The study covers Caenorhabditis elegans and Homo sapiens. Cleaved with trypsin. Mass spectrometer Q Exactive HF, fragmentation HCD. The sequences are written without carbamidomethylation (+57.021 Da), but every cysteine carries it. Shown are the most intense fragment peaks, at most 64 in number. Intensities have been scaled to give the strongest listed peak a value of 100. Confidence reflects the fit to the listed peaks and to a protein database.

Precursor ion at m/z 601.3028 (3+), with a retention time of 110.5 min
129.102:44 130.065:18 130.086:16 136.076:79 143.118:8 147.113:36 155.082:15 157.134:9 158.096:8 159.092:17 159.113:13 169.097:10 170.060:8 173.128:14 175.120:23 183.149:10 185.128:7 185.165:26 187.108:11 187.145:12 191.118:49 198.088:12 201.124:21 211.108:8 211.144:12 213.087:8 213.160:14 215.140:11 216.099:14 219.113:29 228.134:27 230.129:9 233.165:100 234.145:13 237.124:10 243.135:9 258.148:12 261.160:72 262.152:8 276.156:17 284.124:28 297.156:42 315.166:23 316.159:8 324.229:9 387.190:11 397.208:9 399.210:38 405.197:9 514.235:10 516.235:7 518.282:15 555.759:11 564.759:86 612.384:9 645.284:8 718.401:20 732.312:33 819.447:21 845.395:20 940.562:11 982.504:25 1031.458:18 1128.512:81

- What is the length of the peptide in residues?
  Peptide length = 16 residues.

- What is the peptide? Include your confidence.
  FLVQSVPGELSMDHSR (99%)

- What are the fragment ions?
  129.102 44 ?
130.065 18 ?
130.086 16 ?
136.076 79 ?
143.118 8 ?
147.113 36 ?
155.082 15 ?
157.134 9 ?
158.096 8 ?
159.092 17 ?
159.113 13 ?
169.097 10 ?
170.060 8 ?
173.128 14 ?
175.120 23 y1
183.149 10 ?
185.128 7 ?
185.165 26 ?
187.108 11 ?
187.145 12 ?
191.118 49 ?
198.088 12 ?
201.124 21 ?
211.108 8 ?
211.144 12 ?
213.087 8 ?
213.160 14 ?
215.140 11 ?
216.099 14 ?
219.113 29 ?
228.134 27 ?
230.129 9 ?
233.165 100 a2
234.145 13 ?
237.124 10 ?
243.135 9 ?
258.148 12 ?
261.160 72 b2
262.152 8 y2
276.156 17 ?
284.124 28 internal PGE
297.156 42 internal VQS-18
315.166 23 internal VQS
316.159 8 ?
324.229 9 ?
387.190 11 internal GELS
397.208 9 internal PGEL
399.210 38 y3
405.197 9 ?
514.235 10 y4
516.235 7 y9(2+)
518.282 15 ?
555.759 11 y10-18(2+)
564.759 86 y10(2+)
612.384 9 ?
645.284 8 y5
718.401 20 ?
732.312 33 y6
819.447 21 ?
845.395 20 y7
940.562 11 ?
982.504 25 ?
1031.458 18 y9
1128.512 81 y10
Probable co-eluting peptide: FAYTSILEEK [z=2] - y1 147.113, b2 219.113, y2 276.156, y3 405.197, y4 518.282, y6 718.401, y7 819.447